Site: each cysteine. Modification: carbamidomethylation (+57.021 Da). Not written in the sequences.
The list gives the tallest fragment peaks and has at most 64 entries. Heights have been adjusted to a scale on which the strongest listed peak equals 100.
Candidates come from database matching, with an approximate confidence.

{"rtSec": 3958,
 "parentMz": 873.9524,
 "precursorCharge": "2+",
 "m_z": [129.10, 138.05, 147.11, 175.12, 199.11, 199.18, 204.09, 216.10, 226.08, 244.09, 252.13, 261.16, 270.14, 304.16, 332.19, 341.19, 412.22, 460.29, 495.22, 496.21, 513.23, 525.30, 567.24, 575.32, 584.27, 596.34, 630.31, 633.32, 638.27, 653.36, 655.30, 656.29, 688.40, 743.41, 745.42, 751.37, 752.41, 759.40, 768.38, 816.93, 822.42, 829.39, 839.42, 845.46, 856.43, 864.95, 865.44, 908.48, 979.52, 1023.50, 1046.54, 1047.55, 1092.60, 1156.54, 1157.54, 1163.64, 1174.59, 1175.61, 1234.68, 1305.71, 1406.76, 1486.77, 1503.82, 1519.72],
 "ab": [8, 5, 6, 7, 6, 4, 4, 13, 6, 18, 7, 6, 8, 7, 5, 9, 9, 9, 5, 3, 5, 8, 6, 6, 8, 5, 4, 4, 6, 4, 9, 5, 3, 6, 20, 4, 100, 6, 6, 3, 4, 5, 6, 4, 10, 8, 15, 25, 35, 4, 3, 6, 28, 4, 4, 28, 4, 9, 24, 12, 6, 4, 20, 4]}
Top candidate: NEPTAAALAYGIDKANK (0.99)
PTMs: none
Molecular formula: C76H123N21O26
Backbone bonds with an ion: 16 of 16
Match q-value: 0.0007
Order not fixed by the main ion series: none
Explained peaks:
y15^2: 752.41
y9: 979.52
y11: 1163.64
y10: 1092.60
y8: 908.48
y12: 1234.68
y15: 1503.82
y7: 745.42
b2: 244.09
precursor-NH3^2: 865.44
a2: 216.10
y13: 1305.71
internal PTAAA: 412.22
b7: 655.30
y4: 460.29
y1-H2O: 129.10
internal PTA: 270.14
internal PTAAAL: 525.30
b6: 584.27
precursor-H2O^2: 864.95
internal PTA-H2O: 252.13
y14: 1406.76
internal PT: 199.11
b8: 768.38
y2: 261.16
y15-H2O^2: 743.41
b7-NH3: 638.27
y5: 575.32
b6-NH3: 567.24
b2-H2O: 226.08
b9: 839.42
y1: 147.11
b5: 513.23
b5-H2O: 495.22
y3: 332.19
b8-NH3: 751.37
y13^2: 653.36
b5-NH3: 496.21
y6: 688.40
y16^2: 816.93

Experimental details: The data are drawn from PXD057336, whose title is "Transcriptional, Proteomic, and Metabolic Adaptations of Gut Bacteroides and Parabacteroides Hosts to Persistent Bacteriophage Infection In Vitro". Proteolysis: trypsin. Instrument: Orbitrap Exploris 480, HCD.